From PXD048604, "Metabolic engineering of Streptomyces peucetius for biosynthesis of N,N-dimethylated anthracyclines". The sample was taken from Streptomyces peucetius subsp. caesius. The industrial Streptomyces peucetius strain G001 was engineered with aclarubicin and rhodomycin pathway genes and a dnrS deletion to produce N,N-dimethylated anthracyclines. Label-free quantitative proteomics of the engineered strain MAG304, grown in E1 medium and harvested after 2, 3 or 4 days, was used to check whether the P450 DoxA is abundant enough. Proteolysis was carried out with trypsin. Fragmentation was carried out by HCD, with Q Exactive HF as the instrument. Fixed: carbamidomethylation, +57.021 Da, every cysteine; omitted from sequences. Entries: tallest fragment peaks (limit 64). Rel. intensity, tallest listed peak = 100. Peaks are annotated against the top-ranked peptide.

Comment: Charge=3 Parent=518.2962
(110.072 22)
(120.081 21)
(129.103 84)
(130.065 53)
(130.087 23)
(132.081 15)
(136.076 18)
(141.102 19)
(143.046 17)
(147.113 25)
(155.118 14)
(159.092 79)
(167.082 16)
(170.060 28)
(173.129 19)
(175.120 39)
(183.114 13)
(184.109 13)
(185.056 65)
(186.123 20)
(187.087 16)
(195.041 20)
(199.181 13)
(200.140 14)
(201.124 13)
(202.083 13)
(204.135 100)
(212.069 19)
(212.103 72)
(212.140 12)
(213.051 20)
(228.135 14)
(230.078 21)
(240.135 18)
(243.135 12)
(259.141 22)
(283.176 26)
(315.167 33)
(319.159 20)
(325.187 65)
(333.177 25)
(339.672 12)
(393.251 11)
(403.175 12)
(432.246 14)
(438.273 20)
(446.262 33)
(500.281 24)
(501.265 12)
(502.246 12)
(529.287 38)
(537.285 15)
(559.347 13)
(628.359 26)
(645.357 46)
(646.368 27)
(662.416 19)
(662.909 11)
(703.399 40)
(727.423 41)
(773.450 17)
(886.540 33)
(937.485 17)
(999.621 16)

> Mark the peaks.
147.113 → y_1+ +K
204.135 → y_2+ +G
319.159 → y_3+ +D
432.246 → y_4+ +L
645.357 → y_7+ +GGV
773.450 → y_8+ +K
886.540 → y_9+ +I
999.621 → y_10+ +I
230.078 → b_2+ +DN
129.103 → y_1-H2O+
130.087 → y_1-NH3+
186.123 → y_2-H2O+
212.069 → b_2-H2O+
213.051 → b_2-NH3+
202.083 → a_2+
325.187 → int PNL
438.273 → int PNLI

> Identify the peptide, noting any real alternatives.
#1 DNPNLIIKGGVLDGK	near certain
Further peaks fit a co-eluting peptide: QAHTVWEGSLLEGK, charge 3, m/z 518.94; its peaks: y_3+ 333.177, y_4+ 446.262, y_5+ 559.347, y_7+ 703.399